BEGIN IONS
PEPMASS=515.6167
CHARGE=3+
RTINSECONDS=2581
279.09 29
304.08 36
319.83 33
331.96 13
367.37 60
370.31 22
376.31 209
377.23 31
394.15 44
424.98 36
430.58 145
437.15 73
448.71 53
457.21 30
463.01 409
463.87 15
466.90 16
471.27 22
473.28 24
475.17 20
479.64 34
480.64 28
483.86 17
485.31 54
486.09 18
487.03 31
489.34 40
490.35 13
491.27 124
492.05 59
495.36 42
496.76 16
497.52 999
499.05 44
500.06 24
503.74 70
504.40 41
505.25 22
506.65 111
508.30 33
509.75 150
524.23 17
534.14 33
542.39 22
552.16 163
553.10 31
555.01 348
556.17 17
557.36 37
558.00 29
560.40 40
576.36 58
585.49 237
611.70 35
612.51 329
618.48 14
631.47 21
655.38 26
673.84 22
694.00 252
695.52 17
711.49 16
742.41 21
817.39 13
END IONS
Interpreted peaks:
* 376.31 = y1
* 497.52 = y4++
* 555.01 = y5++
* 612.51 = y6++
* 694.00 = y7++
* 463.01 = y7+++
* 437.15 = b4
* 552.16 = b5
* 585.49 = b8++
* 509.75 = precursor-H2O+++
* 377.23 = y1 iso1
* 553.10 = b5 iso1
Candidate: ASYDDPYK(+229.16)K(+229.16), secure
Mods: a TMT 6/10/11-plex tag on K8 and a TMT 6/10/11-plex tag on K9; Monoisotopic mass: 1543.8288 Da; Precursor mass error: -0.3 ppm; Intensity explained: 63%; Backbone bonds with an ion: 5 of 8; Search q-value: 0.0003; Protein: RNA-binding protein 14 (RBM14, Q96PK6); Residues: 586-594; Taxon: Homo sapiens; Measured neutral mass: 1543.828 Da; Residues whose order the peaks leave open: A1-S2, P6-K8

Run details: Taxonomy: Homo sapiens. Sample details: strain: SH-SY5Y; material: cell lysate; extract: streptavidin enrichment of probe-labelled proteins. The protease here was trypsin. The mass spectrometer used was Orbitrap Fusion Lumos, with CID as the fragmentation method. The fragment scans are low resolution (about ±0.5 m/z).